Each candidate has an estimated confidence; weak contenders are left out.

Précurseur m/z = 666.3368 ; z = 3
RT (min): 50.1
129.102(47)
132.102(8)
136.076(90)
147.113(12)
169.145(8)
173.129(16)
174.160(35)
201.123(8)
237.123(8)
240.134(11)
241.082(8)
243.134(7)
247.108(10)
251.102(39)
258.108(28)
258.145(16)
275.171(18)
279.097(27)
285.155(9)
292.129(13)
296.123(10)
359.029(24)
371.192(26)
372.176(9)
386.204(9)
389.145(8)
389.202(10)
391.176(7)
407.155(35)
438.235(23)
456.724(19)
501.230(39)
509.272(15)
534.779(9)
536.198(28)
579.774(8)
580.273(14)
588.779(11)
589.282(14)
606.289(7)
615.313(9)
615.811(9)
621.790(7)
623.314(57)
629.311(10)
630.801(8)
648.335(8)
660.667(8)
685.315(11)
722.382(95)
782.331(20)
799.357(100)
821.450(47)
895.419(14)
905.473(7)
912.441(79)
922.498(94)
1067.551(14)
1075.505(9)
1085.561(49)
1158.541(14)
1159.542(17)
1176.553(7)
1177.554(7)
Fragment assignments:
147.113 y1 +K
275.171 y2 +Q
438.235 y3 +Y
509.272 y4 +A
623.314 y5 +N
722.382 y6 +V
821.450 y7 +V
922.498 y8 +T
1085.561 y9 +Y
258.145 b2 +KE
386.204 b3 +Q
501.230 b4 +D
685.315 b6 +PS
799.357 b7 +N
912.441 b8 +I
456.724 b8++
1075.505 b9 +Y
1176.553 b10 +T
588.779 b10++
129.102 y1-H2O
606.289 y5-NH3
905.473 y8-NH3
1067.551 y9-H2O
648.335 y11-NH3++
240.134 b2-H2O
580.273 b5-H2O
782.331 b7-NH3
391.176 b7-H2O++
895.419 b8-NH3
1158.541 b10-H2O
579.774 b10-H2O++
629.311 b11-H2O++
660.667 p-NH3+++
173.129 int TV-CO
201.123 int TV
258.108 int EQ
285.155 int VNA
292.129 int YQ
136.076 immonium Y
589.282 b10++ M+1
1159.542 b10-H2O M+1
1177.554 b10 M+1
Top candidate: KEQDPSNIYTVVNAYQK (0.99)
Chemical formula: C88H137N23O30
Monoisotopic mass: 1995.9902 Da
Precursor mass error: -0.8 ppm
Precursor neutral mass: 1995.989 Da
Stretches of unproven order: K1-E2, P5-S6

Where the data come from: The sample: organism: Lactiplantibacillus plantarum; strain: PCM 2675; material: extracellular vesicles; medium: MRS agar. The digest was prepared with trypsin. Tandem mass spectra were obtained on Q Exactive HF.